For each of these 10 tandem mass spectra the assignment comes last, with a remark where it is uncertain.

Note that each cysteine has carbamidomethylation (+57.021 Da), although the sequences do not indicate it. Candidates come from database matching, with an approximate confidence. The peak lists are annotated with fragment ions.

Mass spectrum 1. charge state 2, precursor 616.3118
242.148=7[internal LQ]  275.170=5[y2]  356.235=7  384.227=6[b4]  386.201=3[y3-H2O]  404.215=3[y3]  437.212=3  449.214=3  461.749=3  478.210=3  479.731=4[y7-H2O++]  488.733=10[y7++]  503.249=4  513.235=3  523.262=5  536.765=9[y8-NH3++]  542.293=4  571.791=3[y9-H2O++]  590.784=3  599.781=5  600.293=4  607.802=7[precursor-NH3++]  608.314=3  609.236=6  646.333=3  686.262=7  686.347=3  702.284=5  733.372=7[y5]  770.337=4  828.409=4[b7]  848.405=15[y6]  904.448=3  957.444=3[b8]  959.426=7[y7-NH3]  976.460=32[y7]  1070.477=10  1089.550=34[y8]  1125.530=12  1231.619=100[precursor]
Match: AALQDEK[+72.0211]EQK
Reliability: 0.90
Also possible: nothing close
Mods: lactylation on K7
Calculated mass: 1230.6092 Da
Share of listed intensity explained: 72%
Measured neutral mass: 1230.609 Da

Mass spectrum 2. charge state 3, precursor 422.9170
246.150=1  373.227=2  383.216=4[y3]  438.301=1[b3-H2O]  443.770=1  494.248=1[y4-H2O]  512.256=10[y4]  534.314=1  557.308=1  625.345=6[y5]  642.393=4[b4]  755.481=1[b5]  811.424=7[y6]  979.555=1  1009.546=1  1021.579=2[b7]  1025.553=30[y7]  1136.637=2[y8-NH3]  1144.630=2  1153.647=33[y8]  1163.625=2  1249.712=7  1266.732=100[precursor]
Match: IKK[+86.0368]WLEHAR
Reliability: 0.85
Also possible: nothing close
Mods: hydroxyisobutyrylation on K3
Calculated mass: 1265.7244 Da
Share of listed intensity explained: 91%
Measured neutral mass: 1265.729 Da

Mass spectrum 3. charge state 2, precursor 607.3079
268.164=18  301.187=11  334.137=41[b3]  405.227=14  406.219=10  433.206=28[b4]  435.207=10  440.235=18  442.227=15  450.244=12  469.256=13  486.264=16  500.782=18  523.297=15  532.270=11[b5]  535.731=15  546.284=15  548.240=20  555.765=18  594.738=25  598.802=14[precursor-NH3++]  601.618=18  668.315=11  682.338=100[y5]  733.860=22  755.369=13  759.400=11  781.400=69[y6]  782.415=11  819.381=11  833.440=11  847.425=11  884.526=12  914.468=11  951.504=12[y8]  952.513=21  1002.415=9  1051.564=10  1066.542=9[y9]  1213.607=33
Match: FDAVVGYK[+72.0211]DK
Reliability: 0.80
Also possible: FDAVVGYKDK[+72.0211] (0.10)
Too few site-determining ions to place the modification firmly.
Measured neutral mass: 1212.601 Da

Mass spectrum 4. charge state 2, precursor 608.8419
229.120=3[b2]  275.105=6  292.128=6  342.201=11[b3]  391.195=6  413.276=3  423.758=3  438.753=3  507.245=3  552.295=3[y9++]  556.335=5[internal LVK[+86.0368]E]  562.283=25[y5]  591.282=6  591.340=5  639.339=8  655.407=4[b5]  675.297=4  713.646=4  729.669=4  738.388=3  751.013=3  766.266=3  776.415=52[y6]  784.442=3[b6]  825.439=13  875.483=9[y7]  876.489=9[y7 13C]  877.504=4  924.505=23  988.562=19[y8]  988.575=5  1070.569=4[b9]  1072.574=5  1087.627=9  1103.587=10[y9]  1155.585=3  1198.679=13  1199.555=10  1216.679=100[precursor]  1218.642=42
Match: IDLVK[+86.0368]ESQAK
Reliability: 0.90
Also possible: nothing close
Mods: hydroxyisobutyrylation on K5
Calculated mass: 1215.6711 Da
Share of listed intensity explained: 57%
Measured neutral mass: 1215.669 Da

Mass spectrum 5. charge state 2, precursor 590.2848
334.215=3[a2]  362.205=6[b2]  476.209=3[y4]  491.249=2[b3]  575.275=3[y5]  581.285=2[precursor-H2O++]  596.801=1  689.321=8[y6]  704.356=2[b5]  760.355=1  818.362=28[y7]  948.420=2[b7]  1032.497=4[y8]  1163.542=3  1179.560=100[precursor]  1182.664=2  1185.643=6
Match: FK[+86.0368]ENVEDGR
Reliability: 0.90
Also possible: nothing close
Mods: hydroxyisobutyrylation on K2
Calculated mass: 1178.5568 Da
Share of listed intensity explained: 93%
Measured neutral mass: 1178.555 Da

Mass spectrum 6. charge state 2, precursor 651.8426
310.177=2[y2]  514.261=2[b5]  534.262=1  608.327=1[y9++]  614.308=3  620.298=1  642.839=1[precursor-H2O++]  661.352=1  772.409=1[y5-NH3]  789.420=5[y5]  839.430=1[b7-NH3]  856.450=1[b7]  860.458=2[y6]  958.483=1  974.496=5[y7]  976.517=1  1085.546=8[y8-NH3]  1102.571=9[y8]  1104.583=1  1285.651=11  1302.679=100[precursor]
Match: SLQNAQK[+86.0368]HYK
Reliability: 0.90
Also possible: nothing close
Mods: hydroxyisobutyrylation on K7
Calculated mass: 1301.6728 Da
Share of listed intensity explained: 87%
Measured neutral mass: 1301.671 Da

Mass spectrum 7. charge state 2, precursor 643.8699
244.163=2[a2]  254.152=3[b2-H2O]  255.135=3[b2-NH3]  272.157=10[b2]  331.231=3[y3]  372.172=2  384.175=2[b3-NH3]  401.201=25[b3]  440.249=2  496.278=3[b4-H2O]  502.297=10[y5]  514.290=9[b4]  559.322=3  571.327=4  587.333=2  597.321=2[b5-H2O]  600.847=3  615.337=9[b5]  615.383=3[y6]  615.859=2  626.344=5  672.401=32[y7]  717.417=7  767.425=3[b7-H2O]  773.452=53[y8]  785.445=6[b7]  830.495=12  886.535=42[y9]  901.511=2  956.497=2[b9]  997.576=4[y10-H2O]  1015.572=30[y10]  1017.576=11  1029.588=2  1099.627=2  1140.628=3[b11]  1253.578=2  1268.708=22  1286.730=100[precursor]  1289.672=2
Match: GK[+86.0368]ELTGLGNALK
Reliability: 0.85
Also possible: nothing close
Mods: hydroxyisobutyrylation on K2
Calculated mass: 1285.7242 Da
Share of listed intensity explained: 81%
Measured neutral mass: 1285.725 Da

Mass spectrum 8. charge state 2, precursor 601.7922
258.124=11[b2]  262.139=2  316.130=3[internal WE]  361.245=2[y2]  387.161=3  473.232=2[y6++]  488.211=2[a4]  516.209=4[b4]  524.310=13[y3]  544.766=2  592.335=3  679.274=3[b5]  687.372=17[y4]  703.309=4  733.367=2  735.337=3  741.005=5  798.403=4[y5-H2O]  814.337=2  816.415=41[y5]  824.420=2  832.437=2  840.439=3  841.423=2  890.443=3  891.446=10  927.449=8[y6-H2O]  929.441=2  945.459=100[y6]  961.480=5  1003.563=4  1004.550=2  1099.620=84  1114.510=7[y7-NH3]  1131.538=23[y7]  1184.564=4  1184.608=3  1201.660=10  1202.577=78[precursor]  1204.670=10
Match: AWEEYYK[+86.0368]K
Reliability: 0.85
Also possible: nothing close
Mods: hydroxyisobutyrylation on K7
Calculated mass: 1201.5655 Da
Share of listed intensity explained: 65%
Measured neutral mass: 1201.570 Da

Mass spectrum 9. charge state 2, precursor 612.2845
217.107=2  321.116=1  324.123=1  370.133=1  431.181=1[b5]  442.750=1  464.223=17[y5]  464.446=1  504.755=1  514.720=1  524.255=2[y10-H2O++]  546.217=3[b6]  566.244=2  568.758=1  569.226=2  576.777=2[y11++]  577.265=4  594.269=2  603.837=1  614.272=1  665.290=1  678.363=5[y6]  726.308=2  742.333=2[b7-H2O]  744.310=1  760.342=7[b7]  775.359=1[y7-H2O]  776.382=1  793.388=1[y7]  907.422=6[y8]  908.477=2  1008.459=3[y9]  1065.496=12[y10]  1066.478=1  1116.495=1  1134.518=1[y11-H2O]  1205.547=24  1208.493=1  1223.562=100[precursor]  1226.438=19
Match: ASGTNDK[+86.0368]PGGPH
Reliability: 0.90
Also possible: nothing close
Mods: hydroxyisobutyrylation on K7
Calculated mass: 1222.5578 Da
Share of listed intensity explained: 68%
Measured neutral mass: 1222.554 Da
Peptide ends: one end was not made by the enzyme

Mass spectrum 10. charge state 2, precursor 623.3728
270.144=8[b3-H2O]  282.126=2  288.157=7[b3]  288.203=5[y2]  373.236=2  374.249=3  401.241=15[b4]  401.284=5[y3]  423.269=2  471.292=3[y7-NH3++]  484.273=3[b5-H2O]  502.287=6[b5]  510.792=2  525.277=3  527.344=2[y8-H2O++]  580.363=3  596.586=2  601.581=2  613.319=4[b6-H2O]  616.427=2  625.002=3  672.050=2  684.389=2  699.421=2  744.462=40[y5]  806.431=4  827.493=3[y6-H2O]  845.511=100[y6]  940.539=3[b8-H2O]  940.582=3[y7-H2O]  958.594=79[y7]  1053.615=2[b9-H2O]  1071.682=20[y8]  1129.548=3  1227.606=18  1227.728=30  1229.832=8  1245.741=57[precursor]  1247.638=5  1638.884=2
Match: SSLLTEK[+86.0368]LLR
Reliability: 0.90
Also possible: nothing close
Mods: hydroxyisobutyrylation on K7
Calculated mass: 1244.7340 Da
Share of listed intensity explained: 79%
Measured neutral mass: 1244.731 Da

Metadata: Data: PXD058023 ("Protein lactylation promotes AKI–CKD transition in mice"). This sample is of Mus musculus origin. Proteolysis was carried out with trypsin. Spectra from timsTOF Pro. The peak lists were processed by MaxQuant, which moves fragments of known charge to their 1+ m/z.